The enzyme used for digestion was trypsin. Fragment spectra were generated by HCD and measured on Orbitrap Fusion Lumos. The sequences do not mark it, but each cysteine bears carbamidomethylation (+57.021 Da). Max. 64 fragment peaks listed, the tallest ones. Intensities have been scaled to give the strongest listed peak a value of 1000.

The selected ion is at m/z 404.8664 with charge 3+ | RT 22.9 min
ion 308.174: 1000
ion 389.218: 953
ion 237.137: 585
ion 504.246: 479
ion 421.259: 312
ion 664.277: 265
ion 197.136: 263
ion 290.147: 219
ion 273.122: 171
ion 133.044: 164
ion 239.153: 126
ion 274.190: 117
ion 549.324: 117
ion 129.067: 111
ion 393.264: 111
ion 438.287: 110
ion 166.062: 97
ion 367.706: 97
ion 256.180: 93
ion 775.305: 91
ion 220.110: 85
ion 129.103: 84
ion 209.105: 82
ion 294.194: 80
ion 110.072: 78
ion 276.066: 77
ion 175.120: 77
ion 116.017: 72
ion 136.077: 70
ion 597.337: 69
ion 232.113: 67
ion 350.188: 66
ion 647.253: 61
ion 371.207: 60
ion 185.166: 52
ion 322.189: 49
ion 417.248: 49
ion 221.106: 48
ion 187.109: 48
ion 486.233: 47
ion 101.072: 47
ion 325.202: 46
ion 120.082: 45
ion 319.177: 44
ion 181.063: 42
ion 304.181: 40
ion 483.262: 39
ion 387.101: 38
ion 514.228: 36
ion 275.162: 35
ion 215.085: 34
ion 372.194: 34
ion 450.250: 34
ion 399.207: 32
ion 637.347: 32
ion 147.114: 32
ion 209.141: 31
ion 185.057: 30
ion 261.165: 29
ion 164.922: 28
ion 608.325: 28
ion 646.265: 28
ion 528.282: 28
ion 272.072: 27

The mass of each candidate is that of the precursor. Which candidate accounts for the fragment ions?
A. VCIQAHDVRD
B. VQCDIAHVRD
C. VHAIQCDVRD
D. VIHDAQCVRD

C: VHAIQCDVRD. Matched b and y ions stand at 3 for A, 2 for B, 9 for C and 2 for D.

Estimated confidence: 99%
Fragment assignments: immonium Q 101.07 | immonium H 110.07 | immonium C(cam) 133.04 | internal HA 209.11 | a(2) 209.14 | b(2) 237.14 | internal VR 256.18 | y(2)-NH3 273.12 | b(5)++ 275.16 | internal CD 276.07 | y(2) 290.15 | b(3) 308.17 | internal HAI 322.19 | y(3)-H2O 371.21 | y(3)-NH3 372.19 | y(3) 389.22 | a(4) 393.26 | b(4) 421.26 | internal HAIQ 450.25 | y(4)-H2O 486.23 | y(4) 504.25 | b(5) 549.32 | y(5)-H2O 646.27 | y(5)-NH3 647.25 | y(5) 664.28 | y(6)-NH3 775.31